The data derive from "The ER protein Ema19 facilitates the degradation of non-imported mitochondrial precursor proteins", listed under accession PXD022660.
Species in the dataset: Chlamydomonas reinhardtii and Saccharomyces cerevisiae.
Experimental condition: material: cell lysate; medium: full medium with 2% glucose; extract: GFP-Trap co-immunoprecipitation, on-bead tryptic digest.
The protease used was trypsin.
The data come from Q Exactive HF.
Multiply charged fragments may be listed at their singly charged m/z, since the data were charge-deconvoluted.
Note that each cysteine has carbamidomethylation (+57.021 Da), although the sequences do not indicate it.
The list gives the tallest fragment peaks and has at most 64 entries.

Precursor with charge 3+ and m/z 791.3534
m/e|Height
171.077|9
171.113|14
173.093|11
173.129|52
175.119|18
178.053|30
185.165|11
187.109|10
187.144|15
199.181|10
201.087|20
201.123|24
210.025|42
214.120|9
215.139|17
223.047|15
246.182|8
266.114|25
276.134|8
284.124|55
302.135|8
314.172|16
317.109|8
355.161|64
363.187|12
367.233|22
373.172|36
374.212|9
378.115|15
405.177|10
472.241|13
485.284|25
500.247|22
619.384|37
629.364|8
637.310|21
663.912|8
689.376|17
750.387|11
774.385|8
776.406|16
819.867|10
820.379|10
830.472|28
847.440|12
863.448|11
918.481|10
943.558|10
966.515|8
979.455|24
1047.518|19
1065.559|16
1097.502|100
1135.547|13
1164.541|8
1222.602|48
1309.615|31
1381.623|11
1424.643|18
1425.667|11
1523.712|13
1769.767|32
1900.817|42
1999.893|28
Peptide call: [Acetyl]-ASTAVMMDVDSSGVNDLHHSEK
P(correct): 99%
PTMs: acetylation on the N-terminus
Chemical formula: C96H154N28O38S2
Backbone bonds with an ion: 15 of 21
Protein: 26S proteasome regulatory subunit RPN3 (RPN3, P40016)
Location: 2-23
Organism: Saccharomyces cerevisiae
Observed mass: 2371.038 Da
Order not fixed by the main ion series: A1-S2, G13-V14, N15-D16, S20-K22
Marked peaks:
m/z 171.11: internal AV
m/z 173.09: a2+
m/z 201.09: b2+
m/z 214.12: internal VN
m/z 284.12: b3-H2O+
m/z 302.14: b3+
m/z 355.16: b4-H2O+
m/z 363.19: y3+
m/z 373.17: b4+
m/z 378.12: internal MMD
m/z 472.24: b5+
m/z 500.25: y4+
m/z 637.31: y5+
m/z 750.39: y6+
m/z 819.87: y15++
m/z 979.46: y8+
m/z 1135.55: y10+
m/z 1309.62: y12+
m/z 1424.64: y13+
m/z 1523.71: y14+
m/z 1769.77: y16+
m/z 1900.82: y17+
m/z 1999.89: y18+